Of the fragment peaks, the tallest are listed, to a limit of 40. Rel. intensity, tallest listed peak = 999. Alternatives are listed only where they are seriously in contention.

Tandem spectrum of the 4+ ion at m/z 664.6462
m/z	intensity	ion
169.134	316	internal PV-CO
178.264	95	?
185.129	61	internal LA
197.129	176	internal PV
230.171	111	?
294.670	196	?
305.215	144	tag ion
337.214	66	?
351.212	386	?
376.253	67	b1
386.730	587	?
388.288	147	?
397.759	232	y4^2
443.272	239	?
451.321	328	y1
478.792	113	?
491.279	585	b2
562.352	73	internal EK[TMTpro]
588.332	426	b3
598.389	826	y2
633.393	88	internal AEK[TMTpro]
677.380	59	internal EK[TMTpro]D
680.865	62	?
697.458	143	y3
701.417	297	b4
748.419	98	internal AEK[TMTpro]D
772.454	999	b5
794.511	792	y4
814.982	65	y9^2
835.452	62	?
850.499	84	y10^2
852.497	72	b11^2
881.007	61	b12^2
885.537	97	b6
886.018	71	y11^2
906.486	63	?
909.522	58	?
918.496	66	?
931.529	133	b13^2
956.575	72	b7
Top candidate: [TMTpro]-ADPLALAAEK[TMTpro]DGTPVFK[TMTpro]
Estimated probability: 0.99
Next best: none
Elemental formula: C103[13C]21H202N22[15N]6O34; Theoretical neutral mass: 2654.5465 Da; Share of listed intensity explained: 74%; Stretches of unproven order: E9-D11

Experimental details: This sample is of Mus musculus origin. Proteins were subjected to digestion with trypsin. For these measurements the instrument was Orbitrap Fusion Lumos and fragmentation was done by HCD.